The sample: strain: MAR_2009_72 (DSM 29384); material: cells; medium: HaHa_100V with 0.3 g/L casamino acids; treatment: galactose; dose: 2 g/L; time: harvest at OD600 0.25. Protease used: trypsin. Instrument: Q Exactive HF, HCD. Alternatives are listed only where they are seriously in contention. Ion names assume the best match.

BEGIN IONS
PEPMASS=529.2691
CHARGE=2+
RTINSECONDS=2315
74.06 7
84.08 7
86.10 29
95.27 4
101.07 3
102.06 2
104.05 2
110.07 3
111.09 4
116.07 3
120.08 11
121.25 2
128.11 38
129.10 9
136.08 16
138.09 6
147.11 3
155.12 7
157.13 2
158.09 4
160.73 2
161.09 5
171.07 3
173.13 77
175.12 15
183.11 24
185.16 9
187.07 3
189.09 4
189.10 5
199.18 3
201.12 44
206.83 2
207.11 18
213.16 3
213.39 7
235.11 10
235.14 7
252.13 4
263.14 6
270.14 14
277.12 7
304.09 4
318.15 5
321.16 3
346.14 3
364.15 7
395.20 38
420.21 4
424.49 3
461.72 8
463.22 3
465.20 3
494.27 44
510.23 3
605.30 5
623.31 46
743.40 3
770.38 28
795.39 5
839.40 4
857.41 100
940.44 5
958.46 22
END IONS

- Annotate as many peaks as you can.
  74.06: immonium T, 102.06: immonium E, 120.08: immonium F, 136.08: immonium Y, 158.09: y1-NH3, 161.09: internal TS-CO, 171.07: internal TS-H2O, 173.13: a2, 175.12: y1, 183.11: b2-H2O, 189.09: internal TS, 201.12: b2, 207.11: internal SF-CO, 235.11: internal SF, 270.14: b3-H2O, 277.12: internal FE, 321.16: y2-NH3, 364.15: internal SFE, 395.20: y3, 420.21: y7-H2O(2+), 494.27: y4, 605.30: y5-H2O, 623.31: y5, 770.38: y6, 839.40: y7-H2O, 857.41: y7, 940.44: y8-H2O, 958.46: y8

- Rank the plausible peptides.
  1. VTSFEVGYR (prob. 0.99)

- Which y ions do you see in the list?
  y1, y3, y4, y5, y6, y7 and y8.